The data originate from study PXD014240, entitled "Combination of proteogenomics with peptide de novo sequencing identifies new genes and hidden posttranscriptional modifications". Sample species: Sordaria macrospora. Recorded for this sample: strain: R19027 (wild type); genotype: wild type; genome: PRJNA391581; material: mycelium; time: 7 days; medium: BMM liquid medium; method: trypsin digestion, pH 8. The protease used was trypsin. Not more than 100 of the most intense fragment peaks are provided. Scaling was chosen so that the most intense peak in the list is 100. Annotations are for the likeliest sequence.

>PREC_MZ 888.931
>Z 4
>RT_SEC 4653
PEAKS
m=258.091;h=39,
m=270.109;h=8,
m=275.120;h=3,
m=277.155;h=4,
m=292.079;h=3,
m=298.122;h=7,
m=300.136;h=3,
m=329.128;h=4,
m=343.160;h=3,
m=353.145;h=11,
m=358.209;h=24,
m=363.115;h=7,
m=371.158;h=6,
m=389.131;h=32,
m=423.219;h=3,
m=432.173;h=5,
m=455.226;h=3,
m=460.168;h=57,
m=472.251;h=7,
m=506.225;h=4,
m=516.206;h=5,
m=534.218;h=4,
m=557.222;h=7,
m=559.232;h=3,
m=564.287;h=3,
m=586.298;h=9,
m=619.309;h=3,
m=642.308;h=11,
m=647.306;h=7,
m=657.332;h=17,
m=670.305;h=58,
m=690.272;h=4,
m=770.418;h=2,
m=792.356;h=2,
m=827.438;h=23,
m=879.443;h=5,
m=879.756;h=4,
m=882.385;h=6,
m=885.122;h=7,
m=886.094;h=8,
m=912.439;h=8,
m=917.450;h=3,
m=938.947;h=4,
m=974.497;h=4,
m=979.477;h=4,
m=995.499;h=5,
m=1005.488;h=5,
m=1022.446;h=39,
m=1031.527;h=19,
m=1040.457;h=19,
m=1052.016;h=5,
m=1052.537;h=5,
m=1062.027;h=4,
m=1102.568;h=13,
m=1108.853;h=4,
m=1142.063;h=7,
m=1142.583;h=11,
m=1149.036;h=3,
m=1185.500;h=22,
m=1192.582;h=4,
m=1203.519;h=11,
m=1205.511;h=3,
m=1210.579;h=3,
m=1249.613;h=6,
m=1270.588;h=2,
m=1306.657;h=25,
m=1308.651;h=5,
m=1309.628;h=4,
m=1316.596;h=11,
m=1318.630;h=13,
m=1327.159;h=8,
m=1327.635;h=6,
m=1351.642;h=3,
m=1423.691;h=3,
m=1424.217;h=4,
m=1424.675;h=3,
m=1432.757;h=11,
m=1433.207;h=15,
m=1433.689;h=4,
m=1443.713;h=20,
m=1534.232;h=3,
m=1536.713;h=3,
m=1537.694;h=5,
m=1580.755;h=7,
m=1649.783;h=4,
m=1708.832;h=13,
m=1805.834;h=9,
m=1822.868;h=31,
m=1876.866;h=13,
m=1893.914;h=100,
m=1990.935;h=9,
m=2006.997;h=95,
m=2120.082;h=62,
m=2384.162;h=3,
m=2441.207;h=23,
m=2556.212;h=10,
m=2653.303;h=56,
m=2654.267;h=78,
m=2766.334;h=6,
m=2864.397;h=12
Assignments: y19 = 1893.914, y20 = 2006.997, y21 = 2120.082, PC(+57.02)MAPL internal = 670.305, PC(+57.02)MA internal = 460.168, y26 = 2653.303, PC(+57.02) internal = 258.091, MPC(+57.02) internal = 389.131, y18 = 1822.868, y13 = 1306.657, y3 = 358.209, y24 = 2441.207, y8 = 827.438, y14 = 1443.713, y10 = 1031.527, y6 = 657.332, y11 = 1102.568, y19-NH3 = 1876.866, y26-NH3 2+ = 1318.630, y17 = 1708.832, y25 = 2556.212, y18-NH3 = 1805.834, y5 = 586.298, y26 2+ = 1327.159, PDG internal = 270.109, y22 2+ = 1142.063, y4 = 472.251, PDGTYL internal = 647.306, C(+57.02)MA internal = 363.115, PC(+57.02)MAP internal = 557.222, y15 = 1580.755, PDGT internal = 371.158, y12 = 1249.613, y27 = 2766.334, y20-NH3 2+ = 995.499, y21-NH3 2+ = 1052.016, b6 = 690.272, y19-NH3 2+ = 938.947, y23 2+ = 1192.582, PDGTY internal = 534.218, y9 = 974.497, YL internal = 277.155, MAP internal = 300.136, y23 = 2384.162, y4-NH3 = 455.226, y28-NH3 2+ = 1423.691, C(+57.02)M internal = 292.079, y7 = 770.418, b12 = 1270.588
Interpretation: VMPC(+57.02)MAPLPDGTYLIANGAHHGFAGFGLANNPNK
How sure: 0.99
Mods: carbamidomethylation on C4 | Calculated mass: 3551.6901 Da | Matched intensity: 68% | Bonds covered: 25 of 33 | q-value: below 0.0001 | Taxon: Sordaria macrospora | Precursor neutral mass: 3551.695 Da